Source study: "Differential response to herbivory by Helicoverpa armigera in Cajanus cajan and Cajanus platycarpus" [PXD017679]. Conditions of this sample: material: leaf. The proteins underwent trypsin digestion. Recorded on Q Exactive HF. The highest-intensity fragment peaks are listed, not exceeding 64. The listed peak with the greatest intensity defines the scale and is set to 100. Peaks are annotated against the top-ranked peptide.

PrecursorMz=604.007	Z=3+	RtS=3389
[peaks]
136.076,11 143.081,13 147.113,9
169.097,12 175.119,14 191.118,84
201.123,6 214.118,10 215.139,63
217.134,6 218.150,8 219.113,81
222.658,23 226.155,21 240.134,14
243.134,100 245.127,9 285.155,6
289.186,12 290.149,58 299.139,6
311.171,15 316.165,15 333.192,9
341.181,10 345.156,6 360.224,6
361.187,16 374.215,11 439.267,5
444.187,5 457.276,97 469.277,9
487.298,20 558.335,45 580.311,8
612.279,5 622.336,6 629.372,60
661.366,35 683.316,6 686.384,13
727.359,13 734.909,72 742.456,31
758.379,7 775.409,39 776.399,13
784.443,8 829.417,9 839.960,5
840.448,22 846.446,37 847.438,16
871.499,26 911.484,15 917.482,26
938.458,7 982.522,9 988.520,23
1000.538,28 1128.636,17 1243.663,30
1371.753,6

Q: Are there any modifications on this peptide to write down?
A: The answer is no.

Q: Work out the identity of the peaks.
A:
| m/z | ion |
|---|---|
| 175.119 | y_1 |
| 374.215 | y_3 |
| 487.298 | y_4 |
| 558.335 | y_5 |
| 629.372 | y_6 |
| 742.456 | y_7 |
| 871.499 | y_8 |
| 1000.538 | y_9 |
| 1128.636 | y_10 |
| 1243.663 | y_11 |
| 622.336 | y_11^2 |
| 1371.753 | y_12 |
| 686.384 | y_12^2 |
| 734.909 | y_13^2 |
| 784.443 | y_14^2 |
| 243.134 | b_2 |
| 982.522 | y_9-H2O |
| 839.960 | y_15-H2O^2 |
| 840.448 | y_15-NH3^2 |
| 215.139 | a_2 |
| 143.081 | int AA |
| 226.155 | int PK |
| 341.181 | int PKD |
| 469.277 | int PKDK |
| 727.359 | int PKDKEE |

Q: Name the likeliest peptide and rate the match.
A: IEVPKDKEELAALQAR
Match probability: 99%
Other contenders: none found

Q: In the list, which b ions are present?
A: b2.

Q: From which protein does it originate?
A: FAD-binding PCMH-type domain-containing protein (KK1_015303, A0A151SYK3), residues 532 to 547.

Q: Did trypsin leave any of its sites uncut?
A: 2 skipped, after K5 and K7.

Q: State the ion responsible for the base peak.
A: m/z 243.134 = b_2; the first 2 residues (IE), charge 1+.